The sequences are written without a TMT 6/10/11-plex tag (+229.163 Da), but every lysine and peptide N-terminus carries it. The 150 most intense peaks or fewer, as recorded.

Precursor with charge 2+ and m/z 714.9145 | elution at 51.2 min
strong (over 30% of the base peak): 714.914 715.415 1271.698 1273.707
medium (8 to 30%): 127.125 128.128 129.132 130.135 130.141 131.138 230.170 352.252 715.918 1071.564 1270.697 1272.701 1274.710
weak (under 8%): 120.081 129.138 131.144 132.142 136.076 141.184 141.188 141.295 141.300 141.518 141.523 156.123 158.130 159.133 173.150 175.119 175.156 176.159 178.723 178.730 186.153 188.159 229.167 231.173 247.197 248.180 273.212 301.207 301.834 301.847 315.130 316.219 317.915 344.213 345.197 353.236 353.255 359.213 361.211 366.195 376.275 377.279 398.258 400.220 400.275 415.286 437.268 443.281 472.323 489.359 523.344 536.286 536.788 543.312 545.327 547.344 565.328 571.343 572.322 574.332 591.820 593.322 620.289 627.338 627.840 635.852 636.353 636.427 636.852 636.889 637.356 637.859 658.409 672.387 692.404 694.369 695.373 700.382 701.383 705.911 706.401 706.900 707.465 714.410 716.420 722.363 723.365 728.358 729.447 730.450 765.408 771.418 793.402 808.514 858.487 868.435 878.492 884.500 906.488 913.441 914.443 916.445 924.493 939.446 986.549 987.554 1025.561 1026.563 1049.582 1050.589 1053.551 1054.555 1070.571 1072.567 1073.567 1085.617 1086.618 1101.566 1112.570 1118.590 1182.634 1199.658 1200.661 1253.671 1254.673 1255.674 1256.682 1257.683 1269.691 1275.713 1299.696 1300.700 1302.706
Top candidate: NVQEALFK + a sodium ion in place of a proton (+21.982 Da) (site open) (0.40)
Neutral mass: 1427.814 Da
Labelled peaks:
| m/z | ion |
|---|---|
| 120.081 | F immonium |
| 127.125 | tag reporter |
| 128.128 | tag reporter |
| 129.132 | tag reporter |
| 129.138 | tag reporter |
| 130.135 | tag reporter |
| 130.141 | tag reporter |
| 131.138 | tag reporter |
| 131.144 | tag reporter |
| 132.142 | tag reporter 13C |
| 230.170 | whole tag |
| 231.173 | whole tag 13C |
| 316.219 | a1 |
| 344.213 | b1 |
| 376.275 | y1 |
| 377.279 | y1 13C |
| 415.286 | a2 |
| 443.281 | b2 |
| 523.344 | y2 |
| 543.312 | y7²⁺ |
| 571.343 | b3 |
| 636.427 | y3 |
| 694.369 | a4 |
| 695.373 | a4 13C |
| 705.911 | precursor-H2O²⁺ |
| 706.401 | precursor-NH3²⁺ |
| 706.900 | precursor-NH3²⁺ 13C |
| 707.465 | y4 |
| 714.914 | precursor²⁺ |
| 715.415 | precursor²⁺ 13C |
| 715.918 | precursor²⁺ 13C2 |
| 716.420 | precursor²⁺ 13C3 |
| 722.363 | b4 |
| 723.365 | b4 13C |
| 765.408 | a5 |
| 793.402 | b5 |
| 858.487 | y5 |
| 878.492 | a6 |
| 906.488 | b6 |
| 986.549 | y6 |
| 987.554 | y6 13C |
| 1025.561 | a7 |
| 1026.563 | a7 13C |
| 1053.551 | b7 |
| 1054.555 | b7 13C |
| 1085.617 | y7 |
| 1086.618 | y7 13C |

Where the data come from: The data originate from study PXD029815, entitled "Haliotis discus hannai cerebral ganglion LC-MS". Sample source (organism): Haliotis discus hannai. The study asks why abalone movement behaviour differs between day and night. Cerebral ganglia of Haliotis discus hannai were collected at midnight (group D) and noon (group L) and compared by TMT quantitative proteomics; the labelled peptide mix was fractionated into 10 fractions, each run once. The sample: run type: fraction series; material: cerebral ganglion; time of day: 00:00 (group D) and 12:00 (group L) mixed in TMT set. Proteolysis was carried out with trypsin. The spectra come from LTQ FT, and fragmentation was by HCD.